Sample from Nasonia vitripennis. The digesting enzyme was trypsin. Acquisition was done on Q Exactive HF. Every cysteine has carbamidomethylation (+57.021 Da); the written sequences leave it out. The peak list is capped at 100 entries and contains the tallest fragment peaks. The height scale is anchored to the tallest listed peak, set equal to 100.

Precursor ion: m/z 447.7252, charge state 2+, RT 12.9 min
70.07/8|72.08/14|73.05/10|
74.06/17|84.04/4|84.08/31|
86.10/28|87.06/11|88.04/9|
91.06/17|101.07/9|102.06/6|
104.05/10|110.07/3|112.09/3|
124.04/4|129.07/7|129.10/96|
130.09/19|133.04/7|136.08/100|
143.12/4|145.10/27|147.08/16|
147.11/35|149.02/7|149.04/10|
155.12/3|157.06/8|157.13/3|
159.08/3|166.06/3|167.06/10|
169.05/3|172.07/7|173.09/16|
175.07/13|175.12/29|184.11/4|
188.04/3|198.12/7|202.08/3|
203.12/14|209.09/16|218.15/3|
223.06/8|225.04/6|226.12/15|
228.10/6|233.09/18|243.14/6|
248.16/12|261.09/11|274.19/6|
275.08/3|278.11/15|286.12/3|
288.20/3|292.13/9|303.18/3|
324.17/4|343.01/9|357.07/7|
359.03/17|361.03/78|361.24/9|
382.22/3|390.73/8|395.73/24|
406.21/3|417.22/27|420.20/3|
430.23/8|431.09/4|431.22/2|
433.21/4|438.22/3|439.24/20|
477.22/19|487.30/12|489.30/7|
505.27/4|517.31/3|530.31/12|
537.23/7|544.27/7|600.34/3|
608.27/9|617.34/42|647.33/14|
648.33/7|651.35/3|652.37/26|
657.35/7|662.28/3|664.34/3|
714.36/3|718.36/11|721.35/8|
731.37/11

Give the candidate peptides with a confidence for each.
{"YNSINQR": "near certain"}

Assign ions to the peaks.
Q-NH3 immonium: 84.04
L/I immonium: 86.10
N immonium: 87.06
Q immonium: 101.07
R-NH3 immonium: 112.09
Y immonium: 136.08
y1+: 175.12
b2-NH3+: 261.09
b2+: 278.11
y2+: 303.18
y3+: 417.22
y4+: 530.31
y5+: 617.34
y6-NH3+: 714.36
y6+: 731.37

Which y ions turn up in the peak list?
y1, y2, y3, y4, y5 and y6.

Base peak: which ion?
m/z 136.08 is assigned as Y immonium, that is, the immonium ion of tyrosine.

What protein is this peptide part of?
Uncharacterized protein (A0A7M7IUA6), residues 383 to 389.

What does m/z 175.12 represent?
Identity of m/z 175.12: y1+ - the last residue (R), charge 1+.